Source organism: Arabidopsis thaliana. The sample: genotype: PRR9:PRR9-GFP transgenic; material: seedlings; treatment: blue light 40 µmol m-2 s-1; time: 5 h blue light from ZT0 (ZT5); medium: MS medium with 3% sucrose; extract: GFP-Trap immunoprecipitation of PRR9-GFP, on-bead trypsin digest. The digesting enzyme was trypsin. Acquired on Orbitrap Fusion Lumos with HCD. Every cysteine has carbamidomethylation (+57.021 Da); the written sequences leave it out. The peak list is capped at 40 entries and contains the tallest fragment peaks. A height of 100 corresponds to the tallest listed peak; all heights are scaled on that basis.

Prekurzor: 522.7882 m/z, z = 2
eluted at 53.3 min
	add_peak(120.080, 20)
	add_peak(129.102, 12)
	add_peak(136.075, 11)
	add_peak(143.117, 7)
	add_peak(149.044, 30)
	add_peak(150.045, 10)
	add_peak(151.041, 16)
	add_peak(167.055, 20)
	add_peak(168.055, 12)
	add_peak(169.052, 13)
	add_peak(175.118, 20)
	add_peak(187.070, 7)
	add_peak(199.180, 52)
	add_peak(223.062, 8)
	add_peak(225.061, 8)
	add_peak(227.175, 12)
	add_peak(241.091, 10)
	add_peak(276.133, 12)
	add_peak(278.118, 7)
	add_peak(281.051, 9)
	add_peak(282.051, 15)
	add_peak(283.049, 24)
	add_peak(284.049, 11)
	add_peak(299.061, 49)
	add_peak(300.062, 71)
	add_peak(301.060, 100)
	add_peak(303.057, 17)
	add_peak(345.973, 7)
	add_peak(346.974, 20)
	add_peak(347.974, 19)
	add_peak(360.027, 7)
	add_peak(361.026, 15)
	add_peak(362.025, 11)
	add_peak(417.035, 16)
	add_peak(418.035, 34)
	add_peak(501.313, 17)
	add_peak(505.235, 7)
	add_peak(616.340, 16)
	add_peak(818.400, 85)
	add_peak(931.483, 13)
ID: LLSDDVINR (confidence 99%)
PTMs: none; Cleavages seen: 5 of 8; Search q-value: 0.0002; Measured neutral mass: 1043.562 Da; Order not fixed by the main ion series: S3-D4, V6-N8
Matched peaks: 818.400 is y7+, 199.180 is a2+, 175.118 is y1+, 501.313 is y4+, 616.340 is y5+, 931.483 is y8+, 227.175 is b2+